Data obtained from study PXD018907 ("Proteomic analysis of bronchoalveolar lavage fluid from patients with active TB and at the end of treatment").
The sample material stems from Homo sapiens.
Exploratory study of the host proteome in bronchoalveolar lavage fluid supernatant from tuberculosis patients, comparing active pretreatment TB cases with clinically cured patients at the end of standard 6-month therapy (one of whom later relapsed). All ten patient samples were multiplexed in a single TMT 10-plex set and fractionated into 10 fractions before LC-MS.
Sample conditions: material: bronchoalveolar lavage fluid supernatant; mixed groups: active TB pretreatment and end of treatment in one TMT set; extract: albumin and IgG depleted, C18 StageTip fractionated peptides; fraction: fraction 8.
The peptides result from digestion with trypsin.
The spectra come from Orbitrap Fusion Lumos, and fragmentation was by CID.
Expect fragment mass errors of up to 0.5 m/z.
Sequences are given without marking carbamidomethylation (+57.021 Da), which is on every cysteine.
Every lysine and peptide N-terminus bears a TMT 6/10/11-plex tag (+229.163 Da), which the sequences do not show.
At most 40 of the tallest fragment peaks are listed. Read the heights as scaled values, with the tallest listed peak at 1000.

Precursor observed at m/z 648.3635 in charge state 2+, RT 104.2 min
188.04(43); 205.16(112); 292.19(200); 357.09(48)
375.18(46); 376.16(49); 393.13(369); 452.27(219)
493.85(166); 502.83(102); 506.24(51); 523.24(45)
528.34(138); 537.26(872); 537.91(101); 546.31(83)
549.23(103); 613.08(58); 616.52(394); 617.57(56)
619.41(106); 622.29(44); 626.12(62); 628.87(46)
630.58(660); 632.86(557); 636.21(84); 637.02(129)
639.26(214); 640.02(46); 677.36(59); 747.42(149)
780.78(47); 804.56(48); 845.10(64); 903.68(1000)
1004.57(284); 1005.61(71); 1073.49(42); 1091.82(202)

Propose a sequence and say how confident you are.
YILQGVTSW, probability 0.99

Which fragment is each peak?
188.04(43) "y(1)-NH3+"; 205.16(112) "y(1)+"; 292.19(200) "y(2)+"; 357.09(48) "?"
375.18(46) "y(3)-H2O+"; 376.16(49) "y(3)-NH3+"; 393.13(369) "y(3)+ or b(1)+"; 452.27(219) "?"
493.85(166) "?"; 502.83(102) "?"; 506.24(51) "b(2)+"; 523.24(45) "?"
528.34(138) "?"; 537.26(872) "?"; 537.91(101) "?"; 546.31(83) "?"
549.23(103) "y(5)+"; 613.08(58) "?"; 616.52(394) "?"; 617.57(56) "?"
619.41(106) "b(3)+"; 622.29(44) "?"; 626.12(62) "?"; 628.87(46) "?"
630.58(660) "?"; 632.86(557) "?"; 636.21(84) "?"; 637.02(129) "?"
639.26(214) "prec-H2O++"; 640.02(46) "?"; 677.36(59) "y(6)+"; 747.42(149) "b(4)+"
780.78(47) "?"; 804.56(48) "b(5)+"; 845.10(64) "?"; 903.68(1000) "y(8)+ or b(6)+"
1004.57(284) "b(7)+"; 1005.61(71) "b(7)+ isotope"; 1073.49(42) "b(8)-H2O+"; 1091.82(202) "b(8)+"

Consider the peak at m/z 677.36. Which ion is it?
The m/z 677.36 peak is y(6)+, meaning the last 6 residues (QGVTSW), charge 1+.

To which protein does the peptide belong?
Plasminogen (PLG, P00747), residues 772 to 780 (other genes whose proteins hold it: 1).

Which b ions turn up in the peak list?
b2, b3, b4, b5, b7 and b8.

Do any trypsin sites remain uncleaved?
Zero missed sites.